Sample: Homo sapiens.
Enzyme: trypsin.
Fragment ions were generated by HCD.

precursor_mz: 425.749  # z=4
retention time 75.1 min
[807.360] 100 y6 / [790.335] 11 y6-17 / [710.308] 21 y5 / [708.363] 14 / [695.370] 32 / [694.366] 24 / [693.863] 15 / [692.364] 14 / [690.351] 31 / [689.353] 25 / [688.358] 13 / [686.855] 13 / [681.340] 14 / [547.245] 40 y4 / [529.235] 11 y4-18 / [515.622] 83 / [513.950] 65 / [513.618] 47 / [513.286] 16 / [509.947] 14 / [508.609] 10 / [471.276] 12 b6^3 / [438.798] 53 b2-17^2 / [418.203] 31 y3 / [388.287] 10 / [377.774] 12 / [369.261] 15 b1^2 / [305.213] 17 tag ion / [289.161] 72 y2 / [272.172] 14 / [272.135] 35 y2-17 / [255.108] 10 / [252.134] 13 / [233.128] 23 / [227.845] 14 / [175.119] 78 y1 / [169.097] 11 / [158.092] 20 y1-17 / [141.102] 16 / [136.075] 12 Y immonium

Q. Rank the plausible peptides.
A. (+304.21)-K(+304.21)RPYEENR 99%

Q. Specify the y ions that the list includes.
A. y1, y2, y3, y4, y5 and y6.

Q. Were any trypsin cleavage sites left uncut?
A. 1, after K1.

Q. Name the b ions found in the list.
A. b1 and b6.